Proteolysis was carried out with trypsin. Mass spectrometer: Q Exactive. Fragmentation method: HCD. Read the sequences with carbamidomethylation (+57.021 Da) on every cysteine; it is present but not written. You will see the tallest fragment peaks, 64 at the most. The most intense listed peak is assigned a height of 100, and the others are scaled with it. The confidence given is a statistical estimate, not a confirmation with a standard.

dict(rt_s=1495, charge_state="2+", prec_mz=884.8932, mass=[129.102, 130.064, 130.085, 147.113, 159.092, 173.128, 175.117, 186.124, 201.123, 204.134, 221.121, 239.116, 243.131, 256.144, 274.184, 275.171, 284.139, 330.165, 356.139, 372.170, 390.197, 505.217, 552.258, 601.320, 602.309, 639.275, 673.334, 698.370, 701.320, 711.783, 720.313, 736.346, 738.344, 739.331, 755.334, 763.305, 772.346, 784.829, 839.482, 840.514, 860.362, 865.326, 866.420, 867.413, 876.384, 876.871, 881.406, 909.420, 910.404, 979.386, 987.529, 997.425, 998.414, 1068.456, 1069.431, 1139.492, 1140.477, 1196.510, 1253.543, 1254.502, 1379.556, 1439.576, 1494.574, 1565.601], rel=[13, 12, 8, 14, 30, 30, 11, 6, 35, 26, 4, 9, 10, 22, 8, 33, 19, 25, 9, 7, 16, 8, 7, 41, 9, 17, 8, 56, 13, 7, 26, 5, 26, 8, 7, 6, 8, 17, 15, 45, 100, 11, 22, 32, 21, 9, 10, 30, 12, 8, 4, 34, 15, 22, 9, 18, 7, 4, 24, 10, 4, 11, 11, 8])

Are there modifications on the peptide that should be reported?
No, there is none to report.

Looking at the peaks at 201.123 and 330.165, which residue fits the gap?
Gap 129.042: glutamate (E), residue mass 129.043.

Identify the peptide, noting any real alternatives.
{"SLEWNAAHPEEDDAGK": "99%"}

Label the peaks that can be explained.
147.113 y1, 204.134 y2, 275.171 y3, 390.197 y4, 763.305 y7, 860.362 y8, 997.425 y9, 1068.456 y10, 1139.492 y11, 1253.543 y12, 720.313 y13²⁺, 784.829 y14²⁺, 201.123 b2, 330.165 b3, 701.320 b6, 909.420 b8, 129.102 y1-H2O, 130.085 y1-NH3, 186.124 y2-H2O, 755.334 b7-NH3, 173.128 a2, 673.334 a6, 876.384 precursor-NH3²⁺, 159.092 W immonium